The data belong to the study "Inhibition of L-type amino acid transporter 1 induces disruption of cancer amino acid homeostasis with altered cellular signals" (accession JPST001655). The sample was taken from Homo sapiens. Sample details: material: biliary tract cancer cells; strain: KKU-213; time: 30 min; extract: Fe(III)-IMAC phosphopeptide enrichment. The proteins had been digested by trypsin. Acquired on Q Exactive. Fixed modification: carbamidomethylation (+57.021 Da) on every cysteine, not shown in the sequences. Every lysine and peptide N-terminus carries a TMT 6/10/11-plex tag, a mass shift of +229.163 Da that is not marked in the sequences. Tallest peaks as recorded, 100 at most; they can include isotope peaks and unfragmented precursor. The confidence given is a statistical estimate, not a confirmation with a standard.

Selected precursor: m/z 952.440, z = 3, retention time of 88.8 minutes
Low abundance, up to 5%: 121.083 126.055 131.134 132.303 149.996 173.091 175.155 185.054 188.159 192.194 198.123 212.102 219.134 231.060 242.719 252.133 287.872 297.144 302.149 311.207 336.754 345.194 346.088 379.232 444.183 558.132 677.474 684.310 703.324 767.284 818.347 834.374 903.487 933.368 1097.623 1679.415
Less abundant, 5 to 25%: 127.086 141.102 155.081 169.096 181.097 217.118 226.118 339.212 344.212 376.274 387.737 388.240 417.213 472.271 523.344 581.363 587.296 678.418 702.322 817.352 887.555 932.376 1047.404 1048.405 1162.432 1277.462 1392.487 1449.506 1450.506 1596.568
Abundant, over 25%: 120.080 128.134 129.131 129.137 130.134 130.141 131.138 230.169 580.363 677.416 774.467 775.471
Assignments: y1 +K at 376.27; y2 +F at 523.34; y3 +G at 580.36; y4 +P at 677.42; y4++ at 339.21; y5 +P at 774.47; y5++ at 387.74; y6 +L at 887.56; b1 +N at 344.21; b2 +Q at 472.27; b3 +D at 587.30; b4 +D at 702.32; b5 +D at 817.35; b6 +D at 932.38; b7 +D at 1047.40; b8 +D at 1162.43; b9 +D at 1277.46; b10 +D at 1392.49; b11 +G at 1449.51; b12 +F at 1596.57; b4-H2O at 684.31; internal-GP-CO at 127.09; internal-PA-CO at 141.10; internal-GP at 155.08; internal-PA at 169.10; internal-GPA at 226.12; internal-DD at 231.06; internal-PPG at 252.13; internal-FGP at 302.15; internal-DDD at 346.09; internal-PALP at 379.23; imm F at 120.08; cleaved tag at 230.17; reporter ion at 128.13; reporter ion at 129.13; reporter ion at 129.14; reporter ion at 130.13; reporter ion at 130.14; reporter ion at 131.13; reporter ion at 131.14; imm F iso1 at 121.08; y5++ iso1 at 388.24; y3 iso1 at 581.36; y4 iso1 at 678.42; b4 iso1 at 703.32; y5 iso1 at 775.47; b7 iso1 at 1048.41; b11 iso1 at 1450.51
Peptide call: NQDDDDDDDDGFFGPALPPGFK 99%
Modified residues: only the fixed ones | Formula: C120[13C]8H181N27[15N]2O45 | Protein's organism: Homo sapiens | Neutral mass: 2854.298 Da